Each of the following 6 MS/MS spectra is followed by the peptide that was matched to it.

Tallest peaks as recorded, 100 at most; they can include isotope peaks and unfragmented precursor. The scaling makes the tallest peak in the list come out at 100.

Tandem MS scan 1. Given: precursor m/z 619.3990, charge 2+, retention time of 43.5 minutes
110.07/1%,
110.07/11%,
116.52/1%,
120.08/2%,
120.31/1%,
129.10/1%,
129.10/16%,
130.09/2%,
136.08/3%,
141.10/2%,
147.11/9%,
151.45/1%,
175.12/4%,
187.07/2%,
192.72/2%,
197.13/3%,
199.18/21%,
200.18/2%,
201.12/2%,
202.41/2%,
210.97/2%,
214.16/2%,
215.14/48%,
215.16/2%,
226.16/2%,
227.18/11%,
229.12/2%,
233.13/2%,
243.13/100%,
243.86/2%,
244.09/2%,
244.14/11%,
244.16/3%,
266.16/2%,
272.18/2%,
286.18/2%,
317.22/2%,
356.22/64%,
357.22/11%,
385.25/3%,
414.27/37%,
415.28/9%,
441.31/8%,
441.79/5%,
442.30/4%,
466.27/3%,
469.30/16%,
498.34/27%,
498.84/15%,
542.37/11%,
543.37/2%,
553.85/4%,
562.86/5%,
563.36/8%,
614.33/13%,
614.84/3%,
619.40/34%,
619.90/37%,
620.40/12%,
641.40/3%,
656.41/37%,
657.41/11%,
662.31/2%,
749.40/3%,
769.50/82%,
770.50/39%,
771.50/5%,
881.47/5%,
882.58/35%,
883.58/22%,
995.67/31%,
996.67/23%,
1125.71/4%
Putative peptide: LELILNKPGLK
Match confidence: 0.99
Also possible: -
PTMs: none
Matched intensity: 88%
Bond coverage: 9 of 10
Measured neutral mass: 1236.783 Da
Order not fixed by the main ion series: G9-L10
Identified fragments:
- 147.11: y(1) +K
- 317.22: y(3) +GL
- 414.27: y(4) +P
- 542.37: y(5) +K
- 656.41: y(6) +N
- 769.50: y(7) +L
- 385.25: y(7)(2+)
- 882.58: y(8) +I
- 441.79: y(8)(2+)
- 995.67: y(9) +L
- 498.34: y(9)(2+)
- 562.86: y(10)(2+) +E
- 243.13: b(2) +LE
- 356.22: b(3) +L
- 469.30: b(4) +I
- 129.10: y(1)-H2O
- 130.09: y(1)-NH3
- 553.85: y(10)-H2O(2+)
- 215.14: a(2)
- 441.31: a(4)
- 619.40: p(2+)
- 199.18: LI-CO internal
- 226.16: KP internal
- 227.18: LI internal
- 200.18: LI-CO internal+i
- 244.14: b(2)+i
- 357.22: b(3)+i
- 415.28: y(4)+i
- 498.84: y(9)(2+)+i
- 543.37: y(5)+i
- 619.90: p(2+)+i
- 620.40: p(2+)+2i
- 657.41: y(6)+i
- 770.50: y(7)+i
- 771.50: y(7)+2i
- 883.58: y(8)+i
- 996.67: y(9)+i

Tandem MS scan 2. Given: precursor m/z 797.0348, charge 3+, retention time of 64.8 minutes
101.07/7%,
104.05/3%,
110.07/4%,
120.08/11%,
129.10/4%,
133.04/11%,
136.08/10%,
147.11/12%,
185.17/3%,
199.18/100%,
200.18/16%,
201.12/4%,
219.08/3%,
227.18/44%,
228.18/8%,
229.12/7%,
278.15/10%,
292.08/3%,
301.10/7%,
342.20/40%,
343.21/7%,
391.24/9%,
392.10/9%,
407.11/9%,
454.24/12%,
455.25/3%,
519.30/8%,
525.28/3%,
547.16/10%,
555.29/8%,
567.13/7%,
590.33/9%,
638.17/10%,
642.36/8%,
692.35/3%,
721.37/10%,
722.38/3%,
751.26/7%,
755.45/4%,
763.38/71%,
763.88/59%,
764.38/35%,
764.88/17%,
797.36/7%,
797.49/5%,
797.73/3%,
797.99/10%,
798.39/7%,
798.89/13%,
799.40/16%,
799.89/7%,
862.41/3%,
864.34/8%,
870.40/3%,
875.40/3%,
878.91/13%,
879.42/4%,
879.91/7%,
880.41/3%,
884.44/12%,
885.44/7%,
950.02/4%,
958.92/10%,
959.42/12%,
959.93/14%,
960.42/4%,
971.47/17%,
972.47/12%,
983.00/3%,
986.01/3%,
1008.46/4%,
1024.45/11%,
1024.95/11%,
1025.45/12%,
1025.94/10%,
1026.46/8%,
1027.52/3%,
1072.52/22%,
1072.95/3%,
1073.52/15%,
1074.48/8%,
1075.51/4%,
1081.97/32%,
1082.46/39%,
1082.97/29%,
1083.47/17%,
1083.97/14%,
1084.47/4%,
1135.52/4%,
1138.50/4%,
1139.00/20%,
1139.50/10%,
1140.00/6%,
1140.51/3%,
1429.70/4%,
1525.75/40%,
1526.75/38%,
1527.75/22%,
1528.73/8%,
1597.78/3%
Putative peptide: ILDMC[+57.0215]C[+57.0215]APGGKTSYMAQLMKN
Match confidence: 0.90
Also possible: -
PTMs: carbamidomethylation on C5 and carbamidomethylation on C6
Matched intensity: 68%
Bond coverage: 7 of 20
From protein: 28S rRNA (cytosine(4447)-C(5))-methyltransferase (NOP2, P46087)
Residues: 388-408
Measured neutral mass: 2388.083 Da
Order not fixed by the main ion series: P8-N21
Identified fragments:
- 1525.75: y(14)
- 763.38: y(14)(2+)
- 798.89: y(15)(2+) +A
- 878.91: y(16)(2+) +C[+57.0215]
- 958.92: y(17)(2+) +C[+57.0215]
- 1024.45: y(18)(2+) +M
- 1081.97: y(19)(2+) +D
- 1138.50: y(20)(2+) +L
- 227.18: b(2) +IL
- 342.20: b(3) +D
- 864.34: b(7)
- 870.40: y(16)-NH3(2+)
- 1072.95: y(19)-H2O(2+)
- 199.18: a(2)
- 201.12: LD-CO internal
- 229.12: LD internal
- 292.08: MC[+57.0215] internal
- 392.10: C[+57.0215]C[+57.0215]A internal
- 407.11: DMC[+57.0215] internal
- 567.13: DMC[+57.0215]C[+57.0215] internal
- 101.07: Imm-Q
- 104.05: Imm-M
- 133.04: Imm-C(cam)
- 136.08: Imm-Y
- 200.18: a(2)+i
- 228.18: b(2)+i
- 343.21: b(3)+i
- 763.88: y(14)(2+)+i
- 764.38: y(14)(2+)+2i
- 764.88: y(14)(2+)+3i
- 799.40: y(15)(2+)+i
- 799.89: y(15)(2+)+2i
- 879.42: y(16)(2+)+i
- 879.91: y(16)(2+)+2i
- 880.41: y(16)(2+)+3i
- 959.42: y(17)(2+)+i
- 959.93: y(17)(2+)+2i
- 1024.95: y(18)(2+)+i
- 1025.45: y(18)(2+)+2i
- 1025.94: y(18)(2+)+3i
- 1082.46: y(19)(2+)+i
- 1082.97: y(19)(2+)+2i
- 1083.47: y(19)(2+)+3i
- 1526.75: y(14)+i
- 1527.75: y(14)+2i

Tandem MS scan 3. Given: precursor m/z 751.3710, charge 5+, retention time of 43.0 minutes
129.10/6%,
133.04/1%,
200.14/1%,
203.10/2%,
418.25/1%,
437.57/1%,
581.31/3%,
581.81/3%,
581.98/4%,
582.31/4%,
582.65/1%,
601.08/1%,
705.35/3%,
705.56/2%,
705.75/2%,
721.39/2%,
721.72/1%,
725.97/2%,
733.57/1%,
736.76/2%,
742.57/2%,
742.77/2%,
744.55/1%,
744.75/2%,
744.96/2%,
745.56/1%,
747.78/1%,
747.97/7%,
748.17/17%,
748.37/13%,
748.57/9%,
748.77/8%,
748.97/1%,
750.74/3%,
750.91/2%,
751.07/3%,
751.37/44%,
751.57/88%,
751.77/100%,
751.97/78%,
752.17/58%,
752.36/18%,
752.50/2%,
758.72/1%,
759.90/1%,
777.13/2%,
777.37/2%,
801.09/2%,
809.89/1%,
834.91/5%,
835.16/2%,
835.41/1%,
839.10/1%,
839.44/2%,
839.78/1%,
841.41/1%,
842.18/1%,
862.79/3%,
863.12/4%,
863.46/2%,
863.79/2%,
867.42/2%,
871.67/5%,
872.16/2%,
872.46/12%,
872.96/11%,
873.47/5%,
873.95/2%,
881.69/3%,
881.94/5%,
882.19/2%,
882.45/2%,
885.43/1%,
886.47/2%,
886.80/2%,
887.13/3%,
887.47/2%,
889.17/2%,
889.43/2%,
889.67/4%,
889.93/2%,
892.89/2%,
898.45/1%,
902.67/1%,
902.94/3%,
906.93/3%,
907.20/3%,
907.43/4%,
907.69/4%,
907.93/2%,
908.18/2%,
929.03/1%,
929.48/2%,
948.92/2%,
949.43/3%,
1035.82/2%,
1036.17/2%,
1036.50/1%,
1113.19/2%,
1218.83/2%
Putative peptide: KAAFTEC[+57.0215]C[+57.0215]QAADKAAC[+57.0215]LLPKLDELRDEGKASSAK
Match confidence: 0.90
Also possible: -
PTMs: carbamidomethylation on C7, carbamidomethylation on C8 and carbamidomethylation on C16
Matched intensity: 65%
Bond coverage: 10 of 33
From protein: Albumin (ALB, P02768)
Residues: 186-219
Measured neutral mass: 3751.819 Da
Order not fixed by the main ion series: K1-A2, A3-F4, T5-Q9, D12-L17, P19-K20, L21-E23, L24-E27, G28-K34
Identified fragments:
- 581.31: y(11)(2+)
- 759.90: y(14)(2+) +LDE
- 872.46: y(16)(2+) +PK
- 581.98: y(16)(3+)
- 839.10: y(23)(3+)
- 862.79: y(24)(3+) +A
- 886.47: y(25)(3+) +A
- 200.14: b(2) +KA
- 418.25: b(4) +AF
- 948.92: b(17)(2+)
- 1035.82: b(27)(3+)
- 129.10: y(1)-H2O
- 747.78: p-H2O(5+)
- 747.97: p-NH3(5+)
- 751.37: p(5+)
- 133.04: Imm-C(cam)
- 581.81: y(11)(2+)+i
- 582.31: y(16)(3+)+i
- 582.65: y(16)(3+)+2i
- 748.17: p-NH3(5+)+i
- 748.37: p-NH3(5+)+2i
- 748.57: p-NH3(5+)+3i
- 751.57: p(5+)+i
- 751.77: p(5+)+2i
- 751.97: p(5+)+3i
- 872.96: y(16)(2+)+i
- 873.47: y(16)(2+)+2i
- 886.80: y(25)(3+)+i
- 887.13: y(25)(3+)+2i
- 949.43: b(17)(2+)+i

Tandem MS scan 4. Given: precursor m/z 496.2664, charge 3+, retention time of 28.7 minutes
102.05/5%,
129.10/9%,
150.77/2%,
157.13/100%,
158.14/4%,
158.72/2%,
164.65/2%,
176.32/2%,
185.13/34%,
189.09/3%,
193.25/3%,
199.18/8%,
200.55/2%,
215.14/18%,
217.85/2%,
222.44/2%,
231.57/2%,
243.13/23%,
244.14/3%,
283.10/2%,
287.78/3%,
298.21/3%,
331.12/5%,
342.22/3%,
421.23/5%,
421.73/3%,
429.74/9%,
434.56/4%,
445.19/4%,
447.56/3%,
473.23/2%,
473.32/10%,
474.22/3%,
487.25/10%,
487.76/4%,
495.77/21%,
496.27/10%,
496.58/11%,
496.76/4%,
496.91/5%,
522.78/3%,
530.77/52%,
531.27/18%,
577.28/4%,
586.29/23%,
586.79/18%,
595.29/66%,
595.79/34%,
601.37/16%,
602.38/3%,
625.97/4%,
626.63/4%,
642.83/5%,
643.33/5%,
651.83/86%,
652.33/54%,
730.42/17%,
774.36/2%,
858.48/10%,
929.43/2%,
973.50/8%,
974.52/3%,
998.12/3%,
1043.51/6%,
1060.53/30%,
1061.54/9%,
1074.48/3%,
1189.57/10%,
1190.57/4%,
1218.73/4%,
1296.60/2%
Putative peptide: AIIESDQEQGRKL
Match confidence: 0.99
Also possible: -
PTMs: none
Matched intensity: 84%
Bond coverage: 8 of 12
From protein: Secernin-1 (SCRN1, Q12765)
Residues: 356-368
Measured neutral mass: 1485.777 Da
Order not fixed by the main ion series: A1-I2, G10-L13
Identified fragments:
- 473.32: y(4)
- 601.37: y(5) +Q
- 730.42: y(6) +E
- 858.48: y(7) +Q
- 429.74: y(7)(2+)
- 973.50: y(8) +D
- 487.25: y(8)(2+)
- 1060.53: y(9) +S
- 530.77: y(9)(2+)
- 1189.57: y(10) +E
- 595.29: y(10)(2+)
- 651.83: y(11)(2+) +I
- 185.13: b(2) +AI
- 421.23: y(7)-NH3(2+)
- 1043.51: y(9)-NH3
- 586.29: y(10)-H2O(2+)
- 642.83: y(11)-H2O(2+)
- 157.13: a(2)
- 496.27: p(3+)
- 215.14: IE-CO internal
- 243.13: IE internal
- 331.12: SDQ internal
- 445.19: IESD internal
- 102.05: Imm-E
- 158.14: a(2)+i
- 244.14: IE internal+i
- 487.76: y(8)(2+)+i
- 531.27: y(9)(2+)+i
- 586.79: y(10)-H2O(2+)+i
- 595.79: y(10)(2+)+i
- 602.38: y(5)+i
- 643.33: y(11)-H2O(2+)+i
- 652.33: y(11)(2+)+i
- 1061.54: y(9)+i
- 1190.57: y(10)+i

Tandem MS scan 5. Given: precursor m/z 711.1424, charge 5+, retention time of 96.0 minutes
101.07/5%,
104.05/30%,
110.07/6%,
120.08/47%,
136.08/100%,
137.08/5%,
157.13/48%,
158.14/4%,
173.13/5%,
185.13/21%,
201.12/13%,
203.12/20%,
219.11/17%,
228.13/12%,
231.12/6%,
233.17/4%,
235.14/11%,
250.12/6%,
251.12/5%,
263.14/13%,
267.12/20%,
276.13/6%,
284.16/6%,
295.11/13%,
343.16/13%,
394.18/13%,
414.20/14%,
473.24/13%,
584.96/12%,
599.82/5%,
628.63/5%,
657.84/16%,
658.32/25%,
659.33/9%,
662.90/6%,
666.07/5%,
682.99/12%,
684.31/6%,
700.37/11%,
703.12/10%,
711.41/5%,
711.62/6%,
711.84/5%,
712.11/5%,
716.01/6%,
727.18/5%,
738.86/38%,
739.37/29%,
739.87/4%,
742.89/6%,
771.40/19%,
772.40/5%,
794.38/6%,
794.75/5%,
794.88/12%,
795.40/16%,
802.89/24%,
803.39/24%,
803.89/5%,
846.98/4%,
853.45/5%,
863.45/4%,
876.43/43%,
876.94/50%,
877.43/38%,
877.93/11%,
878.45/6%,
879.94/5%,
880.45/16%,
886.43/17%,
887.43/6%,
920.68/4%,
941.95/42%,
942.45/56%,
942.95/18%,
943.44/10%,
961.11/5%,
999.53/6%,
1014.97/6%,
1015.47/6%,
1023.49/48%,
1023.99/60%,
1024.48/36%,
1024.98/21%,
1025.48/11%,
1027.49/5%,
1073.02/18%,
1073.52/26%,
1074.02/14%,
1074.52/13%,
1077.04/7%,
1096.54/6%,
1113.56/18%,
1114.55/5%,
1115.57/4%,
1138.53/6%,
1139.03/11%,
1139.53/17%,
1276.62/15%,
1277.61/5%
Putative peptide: AINDPFIDLNYMVYMFQYDSTHGKFHGTVK
Match confidence: 0.99
Also possible: -
PTMs: none
Matched intensity: 79%
Bond coverage: 15 of 29
From protein: Glyceraldehyde-3-phosphate dehydrogenase (GAPDH, P04406)
Residues: 32-61
Measured neutral mass: 3550.676 Da
Order not fixed by the main ion series: A1-I2, N3-D4, P5-F6, Y18-D19, S20-K30
Identified fragments:
- 599.82: y(11)(2+)
- 738.86: y(13)(2+) +YD
- 802.89: y(14)(2+) +Q
- 876.43: y(15)(2+) +F
- 941.95: y(16)(2+) +M
- 1023.49: y(17)(2+) +Y
- 1073.02: y(18)(2+) +V
- 1138.53: y(19)(2+) +M
- 185.13: b(2) +AI
- 414.20: b(4) +ND
- 658.32: b(6) +PF
- 771.40: b(7) +I
- 886.43: b(8) +D
- 999.53: b(9) +L
- 1113.56: b(10) +N
- 1276.62: b(11) +Y
- 794.38: y(14)-NH3(2+)
- 1014.97: y(17)-NH3(2+)
- 1096.54: b(10)-NH3
- 157.13: a(2)
- 173.13: TV-CO internal
- 201.12: TV internal
- 203.12: MV-CO internal
- 228.13: IN internal
- 231.12: MV internal
- 235.14: VY-CO internal
- 263.14: VY internal
- 267.12: YM-CO internal
- 276.13: FQ internal
- 295.11: YM internal
- 343.16: IND internal
- 394.18: YMV internal
- 473.24: DPFI internal
- 101.07: Imm-Q
- 104.05: Imm-M
- 110.07: Imm-H
- 120.08: Imm-F
- 136.08: Imm-Y
- 137.08: Imm-Y+i
- 158.14: a(2)+i
- 659.33: b(6)+i
- 739.37: y(13)(2+)+i
- 739.87: y(13)(2+)+2i
- 772.40: b(7)+i
- 803.39: y(14)(2+)+i
- 803.89: y(14)(2+)+2i
- 876.94: y(15)(2+)+i
- 887.43: b(8)+i
- 942.45: y(16)(2+)+i
- 942.95: y(16)(2+)+2i
- 943.44: y(16)(2+)+3i
- 1015.47: y(17)-NH3(2+)+i
- 1023.99: y(17)(2+)+i
- 1024.48: y(17)(2+)+2i
- 1024.98: y(17)(2+)+3i
- 1073.52: y(18)(2+)+i
- 1074.02: y(18)(2+)+2i
- 1074.52: y(18)(2+)+3i
- 1114.55: b(10)+i
- 1115.57: b(10)+2i
- 1139.03: y(19)(2+)+i
- 1139.53: y(19)(2+)+2i
- 1277.61: b(11)+i

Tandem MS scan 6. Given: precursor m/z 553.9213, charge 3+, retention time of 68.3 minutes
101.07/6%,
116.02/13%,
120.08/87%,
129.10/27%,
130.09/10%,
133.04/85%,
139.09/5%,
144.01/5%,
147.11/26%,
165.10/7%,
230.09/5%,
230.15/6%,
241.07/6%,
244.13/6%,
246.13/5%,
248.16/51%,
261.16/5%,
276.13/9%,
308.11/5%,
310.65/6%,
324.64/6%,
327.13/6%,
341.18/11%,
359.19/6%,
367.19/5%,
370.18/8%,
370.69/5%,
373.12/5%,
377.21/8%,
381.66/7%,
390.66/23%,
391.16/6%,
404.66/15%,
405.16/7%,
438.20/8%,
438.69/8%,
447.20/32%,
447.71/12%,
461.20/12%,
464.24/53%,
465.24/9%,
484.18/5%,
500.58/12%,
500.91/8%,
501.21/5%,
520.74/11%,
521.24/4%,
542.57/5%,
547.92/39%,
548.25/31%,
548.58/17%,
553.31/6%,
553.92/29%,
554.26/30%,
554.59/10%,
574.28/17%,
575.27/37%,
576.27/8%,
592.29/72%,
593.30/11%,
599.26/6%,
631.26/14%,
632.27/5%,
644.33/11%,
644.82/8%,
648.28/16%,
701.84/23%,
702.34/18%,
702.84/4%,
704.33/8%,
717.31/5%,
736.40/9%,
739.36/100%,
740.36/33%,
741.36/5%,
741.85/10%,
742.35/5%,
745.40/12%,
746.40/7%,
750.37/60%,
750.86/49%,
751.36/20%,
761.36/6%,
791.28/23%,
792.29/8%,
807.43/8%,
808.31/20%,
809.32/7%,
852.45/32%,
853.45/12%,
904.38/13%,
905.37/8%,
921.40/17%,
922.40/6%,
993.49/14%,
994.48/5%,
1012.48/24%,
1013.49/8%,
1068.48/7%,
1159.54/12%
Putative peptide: C[+57.0215]PDKFC[+57.0215]LFQSETK
Match confidence: 0.99
Also possible: -
PTMs: carbamidomethylation on C1 and carbamidomethylation on C6
Matched intensity: 86%
Bond coverage: 12 of 12
From protein: Lactotransferrin (LTF, P02788)
Residues: 646-658
Measured neutral mass: 1658.742 Da
Order not fixed by the main ion series: none
Identified fragments:
- 147.11: y(1) +K
- 248.16: y(2) +T
- 377.21: y(3) +E
- 464.24: y(4) +S
- 592.29: y(5) +Q
- 739.36: y(6) +F
- 370.18: y(6)(2+)
- 852.45: y(7) +L
- 1012.48: y(8) +C[+57.0215]
- 1159.54: y(9) +F
- 644.33: y(10)(2+) +K
- 701.84: y(11)(2+) +D
- 750.37: y(12)(2+) +P
- 500.58: y(12)(3+)
- 373.12: b(3) +C[+57.0215]PD
- 501.21: b(4) +K
- 648.28: b(5) +F
- 324.64: b(5)(2+)
- 808.31: b(6) +C[+57.0215]
- 404.66: b(6)(2+)
- 921.40: b(7) +L
- 461.20: b(7)(2+)
- 129.10: y(1)-H2O
- 130.09: y(1)-NH3
- 230.15: y(2)-H2O
- 359.19: y(3)-H2O
- 447.20: y(4)-NH3
- 574.28: y(5)-H2O
- 575.27: y(5)-NH3
- 741.85: y(12)-NH3(2+)
- 484.18: b(4)-NH3
- 631.26: b(5)-NH3
- 791.28: b(6)-NH3
- 904.38: b(7)-NH3
- 133.04: a(1)
- 230.09: a(2)
- 547.92: p-H2O(3+)
- 553.92: p(3+)
- 244.13: DK internal
- 261.16: LF internal
- 276.13: FQ internal
- 308.11: FC[+57.0215] internal
- 341.18: PDK internal
- 761.36: PDKFC[+57.0215]L internal
- 101.07: Imm-Q
- 120.08: Imm-F
- 370.69: y(6)(2+)+i
- 405.16: b(6)(2+)+i
- 465.24: y(4)+i
- 500.91: y(12)(3+)+i
- 548.25: p-H2O(3+)+i
- 548.58: p-H2O(3+)+2i
- 554.26: p(3+)+i
- 554.59: p(3+)+2i
- 576.27: y(5)-NH3+i
- 593.30: y(5)+i
- 644.82: y(10)(2+)+i
- 702.34: y(11)(2+)+i
- 702.84: y(11)(2+)+2i
- 740.36: y(6)+i
- 741.36: y(6)+2i
- 742.35: y(12)-NH3(2+)+i
- 750.86: y(12)(2+)+i
- 751.36: y(12)(2+)+2i
- 792.29: b(6)-NH3+i
- 809.32: b(6)+i
- 853.45: y(7)+i
- 905.37: b(7)-NH3+i
- 922.40: b(7)+i
- 1013.49: y(8)+i

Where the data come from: Source species: Homo sapiens. Frag. method: HCD.